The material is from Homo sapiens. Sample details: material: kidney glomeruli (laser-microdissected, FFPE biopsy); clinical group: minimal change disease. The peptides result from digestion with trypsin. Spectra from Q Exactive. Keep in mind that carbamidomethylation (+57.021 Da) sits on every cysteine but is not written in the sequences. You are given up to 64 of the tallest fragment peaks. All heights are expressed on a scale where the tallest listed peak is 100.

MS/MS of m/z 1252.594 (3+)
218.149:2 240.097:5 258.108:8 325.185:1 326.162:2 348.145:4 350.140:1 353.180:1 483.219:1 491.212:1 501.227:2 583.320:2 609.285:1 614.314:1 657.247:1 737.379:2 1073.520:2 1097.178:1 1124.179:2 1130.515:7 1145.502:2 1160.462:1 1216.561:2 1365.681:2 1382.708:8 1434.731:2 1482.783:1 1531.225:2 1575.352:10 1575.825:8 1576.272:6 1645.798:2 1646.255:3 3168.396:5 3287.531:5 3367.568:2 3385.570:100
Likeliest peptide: EQLPPMSEDFLLDALSEDFSGPQNASSLKFEDAK
ID confidence: 60%
Measured neutral mass: 3754.760 Da
Fragment ions:
m/z 218.149: y(2)
m/z 240.097: b(2)-H2O
m/z 258.108: b(2)
m/z 353.180: b(3)-H2O
m/z 609.285: y(5)
m/z 737.379: y(6)
m/z 3367.568: y(31)-H2O
m/z 3385.570: y(31)